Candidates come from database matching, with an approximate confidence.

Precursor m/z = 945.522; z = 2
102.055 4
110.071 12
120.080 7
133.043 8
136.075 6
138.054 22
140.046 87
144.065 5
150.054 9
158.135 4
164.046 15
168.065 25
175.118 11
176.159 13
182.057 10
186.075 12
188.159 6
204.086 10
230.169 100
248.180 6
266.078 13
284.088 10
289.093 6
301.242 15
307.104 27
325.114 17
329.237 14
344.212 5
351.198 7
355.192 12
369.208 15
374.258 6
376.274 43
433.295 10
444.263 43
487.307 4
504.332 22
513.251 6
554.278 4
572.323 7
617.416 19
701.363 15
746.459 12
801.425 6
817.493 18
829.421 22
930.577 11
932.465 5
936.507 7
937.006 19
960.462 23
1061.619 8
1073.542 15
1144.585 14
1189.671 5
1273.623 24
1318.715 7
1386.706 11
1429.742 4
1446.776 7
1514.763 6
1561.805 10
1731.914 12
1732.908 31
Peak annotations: 376.27 [y1] | 504.33 [y2] | 617.42 [y3] | 746.46 [y4] | 817.49 [y5] | 930.58 [y6] | 1061.62 [y7] | 1189.67 [y8] | 1318.72 [y9] | 1446.78 [y10] | 1561.81 [y11] | 329.24 [b1] | 444.26 [b2] | 572.32 [b3] | 701.36 [b4] | 829.42 [b5] | 960.46 [b6] | 1073.54 [b7] | 1144.59 [b8] | 1273.62 [b9] | 1386.71 [b10] | 1514.76 [b11] | 487.31 [y2-NH3] | 1429.74 [y10-NH3] | 301.24 [a1] | 801.43 [a5] | 932.47 [a6] | 936.51 [precursor-H2O++] | 937.01 [precursor-NH3++] | 102.06 [imm. E] | 230.17 [tag ion]
Assignment: (tmt)-VDQEQMLAEIQK(tmt) (secure)
Modified residues: a TMT 6/10/11-plex tag on the N-terminus and a TMT 6/10/11-plex tag on K12; Monoisotopic mass: 1889.0334 Da; Intensity explained: 54%; Neutral mass: 1889.029 Da

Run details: Organism(s): Nematostella vectensis. The protease used was trypsin. What were the spectra measured on? Q Exactive.